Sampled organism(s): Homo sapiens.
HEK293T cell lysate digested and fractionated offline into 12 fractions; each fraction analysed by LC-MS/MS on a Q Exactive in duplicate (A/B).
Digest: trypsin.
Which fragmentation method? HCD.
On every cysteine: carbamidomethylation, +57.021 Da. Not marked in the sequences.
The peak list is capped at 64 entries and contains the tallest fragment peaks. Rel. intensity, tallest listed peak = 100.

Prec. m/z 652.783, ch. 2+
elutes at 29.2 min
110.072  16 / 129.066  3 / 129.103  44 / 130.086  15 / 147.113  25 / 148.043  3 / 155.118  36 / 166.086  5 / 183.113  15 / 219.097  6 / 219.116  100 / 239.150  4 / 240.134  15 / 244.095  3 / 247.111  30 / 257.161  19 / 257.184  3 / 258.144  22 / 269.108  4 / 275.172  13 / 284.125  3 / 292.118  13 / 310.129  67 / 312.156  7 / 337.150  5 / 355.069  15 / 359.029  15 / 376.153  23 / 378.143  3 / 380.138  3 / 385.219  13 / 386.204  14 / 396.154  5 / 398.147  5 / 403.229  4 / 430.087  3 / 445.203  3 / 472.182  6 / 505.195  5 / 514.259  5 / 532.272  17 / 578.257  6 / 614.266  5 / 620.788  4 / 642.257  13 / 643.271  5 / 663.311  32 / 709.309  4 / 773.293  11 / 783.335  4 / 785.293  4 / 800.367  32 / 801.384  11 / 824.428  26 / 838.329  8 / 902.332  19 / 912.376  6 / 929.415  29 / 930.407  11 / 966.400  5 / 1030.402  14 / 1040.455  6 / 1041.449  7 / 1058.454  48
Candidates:
#1 M(ox)VEEHMEQQK	0.99
Chemical formula: C52H85N15O20S2 | Matched intensity: 68% | Source protein: Structural maintenance of chromosomes protein 6 (SMC6, Q96SB8) | Protein positions: 754-763 | Organism: Homo sapiens | Stretches of unproven order: M1-V2
Peak assignments:
147.113  y1
275.172  y2
403.229  y3
532.272  y4
663.311  y5
800.367  y6
929.415  y7
1058.454  y8
247.111  b2
376.153  b3
505.195  b4
642.257  b5
773.293  b6
902.332  b7
1030.402  b8
129.103  y1-H2O
130.086  y1-NH3
257.161  y2-H2O
258.144  y2-NH3
385.219  y3-H2O
386.204  y3-NH3
514.259  y4-H2O
783.335  y6-NH3
912.376  y7-NH3
1040.455  y8-H2O
183.113  b2-CH4SO
312.156  b3-CH4SO
578.257  b5-CH4SO
378.143  b6-H2O++
966.400  b8-CH4SO
219.116  a2
620.788  p-CH4SO++
269.108  internal HM
380.138  internal EHM-H2O
398.147  internal EHM
110.072  H immonium